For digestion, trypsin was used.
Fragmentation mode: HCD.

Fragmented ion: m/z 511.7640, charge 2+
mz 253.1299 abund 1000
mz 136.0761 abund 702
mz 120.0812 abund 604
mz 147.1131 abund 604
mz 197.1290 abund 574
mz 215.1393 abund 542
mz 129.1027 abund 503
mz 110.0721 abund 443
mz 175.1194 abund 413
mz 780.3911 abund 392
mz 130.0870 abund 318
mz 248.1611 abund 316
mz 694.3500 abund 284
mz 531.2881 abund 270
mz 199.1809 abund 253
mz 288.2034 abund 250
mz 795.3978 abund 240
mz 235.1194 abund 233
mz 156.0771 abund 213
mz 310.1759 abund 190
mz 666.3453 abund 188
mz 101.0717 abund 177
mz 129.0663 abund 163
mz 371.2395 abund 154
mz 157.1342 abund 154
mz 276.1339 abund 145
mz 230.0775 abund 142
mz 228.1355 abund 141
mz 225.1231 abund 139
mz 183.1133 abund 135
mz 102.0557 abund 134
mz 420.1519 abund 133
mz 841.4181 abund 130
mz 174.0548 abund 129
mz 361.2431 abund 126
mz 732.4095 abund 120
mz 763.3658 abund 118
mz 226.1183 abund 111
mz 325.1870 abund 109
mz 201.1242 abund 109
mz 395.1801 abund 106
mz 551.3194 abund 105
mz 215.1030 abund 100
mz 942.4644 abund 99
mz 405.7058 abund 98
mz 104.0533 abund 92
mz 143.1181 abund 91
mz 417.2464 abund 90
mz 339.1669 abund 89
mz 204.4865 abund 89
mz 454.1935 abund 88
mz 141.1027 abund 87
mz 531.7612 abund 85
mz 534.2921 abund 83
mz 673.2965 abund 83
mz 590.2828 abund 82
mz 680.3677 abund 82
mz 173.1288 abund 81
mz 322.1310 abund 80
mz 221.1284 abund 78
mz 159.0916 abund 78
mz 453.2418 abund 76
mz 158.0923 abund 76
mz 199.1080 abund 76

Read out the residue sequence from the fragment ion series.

The uncharged mass of the precursor at m/z 511.7640 (2+) is 1021.513 Da.

y ladder, read from the C-terminal end, beginning with water plus a proton (19.018):
y1 147.1131: +128.0953 = K
y2 248.1611: +101.0480 = T
y3 361.2431: +113.0820 = L/I
y4 551.3194: +190.0763 = W(+3.99)
y5 666.3453: +115.0259 = D
y6 780.3911: +114.0458 = N
Remainder from the last y ion to MH+: 242.13 = tentatively E + L/I, or K + N, order unknown

Combined: <gap 242.13>NDW[Trp->Kynurenin]LTK. These steps give only the mass of each gap. Each L may be isoleucine.

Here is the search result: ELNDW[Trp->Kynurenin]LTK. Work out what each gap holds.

- EL: calculated 242.127, observed 242.13
Calculated mass 1021.508 Da; observed 1021.513 Da.

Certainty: very likely, 90%
Peak annotations: 102.0557: a1, 129.1027: y1-H2O, 130.0870: y1-NH3, 147.1131: y1, 159.0916: immonium W, 215.1393: a2, 225.1231: b2-H2O, 248.1611: y2, 339.1669: b3-H2O, 361.2431: y3, 420.1519: int(NDW[Trp->Kynurenin]), 454.1935: b4-H2O, 534.2921: y4-NH3, 551.3194: y4, 666.3453: y5, 763.3658: y6-NH3, 780.3911: y6